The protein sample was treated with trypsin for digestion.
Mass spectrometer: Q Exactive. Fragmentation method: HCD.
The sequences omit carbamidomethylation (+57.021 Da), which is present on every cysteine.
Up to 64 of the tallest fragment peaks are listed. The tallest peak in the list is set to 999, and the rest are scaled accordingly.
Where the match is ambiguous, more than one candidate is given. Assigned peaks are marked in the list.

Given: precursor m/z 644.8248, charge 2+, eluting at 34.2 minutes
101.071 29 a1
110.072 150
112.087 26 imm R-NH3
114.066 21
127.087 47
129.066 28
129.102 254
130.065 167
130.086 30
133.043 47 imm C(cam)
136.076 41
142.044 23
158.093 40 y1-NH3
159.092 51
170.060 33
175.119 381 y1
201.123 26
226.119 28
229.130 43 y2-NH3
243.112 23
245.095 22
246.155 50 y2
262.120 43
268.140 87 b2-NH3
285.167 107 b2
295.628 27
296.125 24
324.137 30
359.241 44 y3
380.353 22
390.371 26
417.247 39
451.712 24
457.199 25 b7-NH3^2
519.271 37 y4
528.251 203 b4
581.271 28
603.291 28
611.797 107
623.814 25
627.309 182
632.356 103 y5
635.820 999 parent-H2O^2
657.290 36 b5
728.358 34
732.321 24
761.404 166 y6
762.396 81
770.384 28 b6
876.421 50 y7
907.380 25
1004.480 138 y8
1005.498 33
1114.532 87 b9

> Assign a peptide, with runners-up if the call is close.
1) QRQDELCLAR [confident, 99%]

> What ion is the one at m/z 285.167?
Ion b2 is the peak at m/z 285.167: the first 2 residues (QR), charge 1+.

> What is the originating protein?
Retinol binding protein 4 (RBP4, M5AXY1), residues 172 to 181.